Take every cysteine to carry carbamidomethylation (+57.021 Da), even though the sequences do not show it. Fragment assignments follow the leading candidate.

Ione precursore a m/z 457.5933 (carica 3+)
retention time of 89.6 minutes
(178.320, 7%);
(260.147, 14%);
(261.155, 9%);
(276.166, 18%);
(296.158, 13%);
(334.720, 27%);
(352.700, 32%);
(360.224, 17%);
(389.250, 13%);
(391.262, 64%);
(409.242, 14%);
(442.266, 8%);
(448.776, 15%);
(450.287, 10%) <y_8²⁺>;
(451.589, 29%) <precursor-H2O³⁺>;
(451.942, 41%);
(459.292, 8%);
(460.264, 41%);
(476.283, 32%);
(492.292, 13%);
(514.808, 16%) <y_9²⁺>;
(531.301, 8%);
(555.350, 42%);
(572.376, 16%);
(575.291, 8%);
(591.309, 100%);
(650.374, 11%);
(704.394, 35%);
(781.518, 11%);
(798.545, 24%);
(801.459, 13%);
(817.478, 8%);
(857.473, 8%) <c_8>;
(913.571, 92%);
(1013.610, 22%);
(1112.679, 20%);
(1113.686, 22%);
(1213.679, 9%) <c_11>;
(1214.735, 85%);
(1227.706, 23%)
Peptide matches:
1. ENVEALIADLKR, probability 0.90
Calculated monoisotopic mass: 1369.7565 Da; Precursor mass error: +1.1 ppm; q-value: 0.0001; Precursor neutral mass: 1369.758 Da; Order not shown by the fragments: E1-V3, A5-A8, D9-K11
Probable co-eluting peptide: KDVVILLDSITR, charge 3, m/z 457.95; its peaks: y_2 276.17, y_3 389.25, b_4 442.27, y_4 476.28, b_5 555.35, y_5 591.31, y_6 704.39, b_7 781.52, y_7 817.48

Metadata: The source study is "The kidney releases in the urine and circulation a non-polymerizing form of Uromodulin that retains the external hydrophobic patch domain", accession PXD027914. Experimental condition: organism: Homo sapiens; method: Orbitrap Fusion Lumos, trypsin digest, EThcD. For digestion, trypsin was used. Fragmentation method: EThcD.